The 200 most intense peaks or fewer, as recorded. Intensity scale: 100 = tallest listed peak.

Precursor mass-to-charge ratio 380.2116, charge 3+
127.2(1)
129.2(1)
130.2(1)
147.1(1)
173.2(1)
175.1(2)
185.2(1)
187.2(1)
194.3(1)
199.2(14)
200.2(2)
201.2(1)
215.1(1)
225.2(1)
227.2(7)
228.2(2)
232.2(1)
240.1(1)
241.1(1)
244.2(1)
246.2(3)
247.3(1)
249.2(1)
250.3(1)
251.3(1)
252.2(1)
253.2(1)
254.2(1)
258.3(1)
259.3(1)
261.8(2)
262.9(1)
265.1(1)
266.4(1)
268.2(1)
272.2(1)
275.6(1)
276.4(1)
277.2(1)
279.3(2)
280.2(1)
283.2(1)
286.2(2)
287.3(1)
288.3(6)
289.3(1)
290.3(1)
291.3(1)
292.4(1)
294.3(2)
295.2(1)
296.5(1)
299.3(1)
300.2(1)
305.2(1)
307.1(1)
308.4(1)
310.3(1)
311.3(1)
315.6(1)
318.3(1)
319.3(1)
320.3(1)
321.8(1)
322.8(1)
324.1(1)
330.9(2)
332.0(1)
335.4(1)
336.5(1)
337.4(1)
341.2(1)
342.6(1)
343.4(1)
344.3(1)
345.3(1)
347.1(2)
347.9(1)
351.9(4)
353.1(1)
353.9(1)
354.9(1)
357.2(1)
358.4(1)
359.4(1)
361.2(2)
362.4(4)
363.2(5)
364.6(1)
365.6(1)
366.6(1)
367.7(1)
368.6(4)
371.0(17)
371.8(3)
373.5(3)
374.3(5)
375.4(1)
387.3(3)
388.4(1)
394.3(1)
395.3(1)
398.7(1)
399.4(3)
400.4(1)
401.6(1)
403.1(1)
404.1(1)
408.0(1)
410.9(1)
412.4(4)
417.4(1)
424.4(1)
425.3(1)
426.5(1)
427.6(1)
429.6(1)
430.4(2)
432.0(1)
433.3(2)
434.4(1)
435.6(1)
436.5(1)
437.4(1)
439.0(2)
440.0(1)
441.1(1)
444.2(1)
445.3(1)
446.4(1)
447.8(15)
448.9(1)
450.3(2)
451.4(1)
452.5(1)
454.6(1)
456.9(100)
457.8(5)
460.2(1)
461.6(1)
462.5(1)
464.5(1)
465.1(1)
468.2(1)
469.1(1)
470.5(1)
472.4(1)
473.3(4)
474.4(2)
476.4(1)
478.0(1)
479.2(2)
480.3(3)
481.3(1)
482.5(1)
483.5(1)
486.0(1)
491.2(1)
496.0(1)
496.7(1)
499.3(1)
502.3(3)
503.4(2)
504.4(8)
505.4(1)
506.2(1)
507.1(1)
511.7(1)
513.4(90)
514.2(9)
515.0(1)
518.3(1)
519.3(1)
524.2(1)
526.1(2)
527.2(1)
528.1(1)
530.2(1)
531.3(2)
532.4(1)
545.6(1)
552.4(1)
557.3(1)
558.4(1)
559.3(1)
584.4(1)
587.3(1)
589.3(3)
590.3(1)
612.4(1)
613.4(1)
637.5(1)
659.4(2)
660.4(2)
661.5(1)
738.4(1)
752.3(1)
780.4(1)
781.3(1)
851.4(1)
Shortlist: {"LLDHASDVIR": "99%"}
Modifications: none | Molecular formula: C49H83N15O16 | Error: -1.1 ppm | Share of listed intensity explained: 54% | Cleavages seen: 9 of 9 | Source protein: Rhabdoid tumor deletion region protein 1 (A0A8W8N4Z9) | Order not shown by the fragments: none
Annotated peaks: y1 175.1, y2 288.3, y3 387.3, y4 502.3, y5 589.3, y6 660.4, y6^2 330.9, y7^2 399.4, y8^2 456.9, y9^2 513.4, b2 227.2, y5-H2O^2 286.2, y8-H2O^2 447.8, a2 199.2, y3+i 388.4, y5+i 590.3, y6+i 661.5

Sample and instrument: The sample analysed here came from Magallana gigas. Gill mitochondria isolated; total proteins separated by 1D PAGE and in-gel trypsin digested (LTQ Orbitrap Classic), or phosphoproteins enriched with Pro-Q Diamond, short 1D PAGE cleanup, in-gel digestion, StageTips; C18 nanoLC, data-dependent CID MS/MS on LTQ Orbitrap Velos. Conditions of this sample: material: gill mitochondria; extract: phosphoprotein-enriched mitochondrial proteins. Digestion of the proteins employed trypsin. Fragmented by CID. The fragment scans are low resolution (about ±0.5 m/z).